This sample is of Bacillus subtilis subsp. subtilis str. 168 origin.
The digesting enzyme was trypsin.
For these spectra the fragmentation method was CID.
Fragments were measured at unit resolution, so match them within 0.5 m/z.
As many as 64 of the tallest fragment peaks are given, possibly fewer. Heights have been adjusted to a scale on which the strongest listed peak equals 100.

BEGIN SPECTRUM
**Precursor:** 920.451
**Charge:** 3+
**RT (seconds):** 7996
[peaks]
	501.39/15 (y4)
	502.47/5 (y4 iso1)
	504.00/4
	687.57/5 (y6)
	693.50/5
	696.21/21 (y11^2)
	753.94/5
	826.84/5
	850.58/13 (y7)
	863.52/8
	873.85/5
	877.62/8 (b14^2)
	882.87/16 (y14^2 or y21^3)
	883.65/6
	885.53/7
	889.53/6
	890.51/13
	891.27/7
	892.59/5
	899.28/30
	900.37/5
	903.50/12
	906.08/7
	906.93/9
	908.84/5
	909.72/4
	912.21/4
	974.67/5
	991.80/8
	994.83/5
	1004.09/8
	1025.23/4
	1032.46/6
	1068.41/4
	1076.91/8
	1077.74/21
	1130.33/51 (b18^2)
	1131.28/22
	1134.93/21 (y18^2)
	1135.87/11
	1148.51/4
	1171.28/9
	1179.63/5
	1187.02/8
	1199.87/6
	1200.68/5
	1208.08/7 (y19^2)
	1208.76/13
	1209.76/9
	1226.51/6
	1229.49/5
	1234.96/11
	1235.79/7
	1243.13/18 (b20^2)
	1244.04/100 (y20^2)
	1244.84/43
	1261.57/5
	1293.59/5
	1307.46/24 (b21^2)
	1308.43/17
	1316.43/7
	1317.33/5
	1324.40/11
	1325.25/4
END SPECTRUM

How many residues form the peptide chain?
Length: 22 residues.

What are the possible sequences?
LC(+57.02)AFDFIEEEDRLDRYADLIQK, almost certain

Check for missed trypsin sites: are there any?
It contains 2, located after R12 and R15.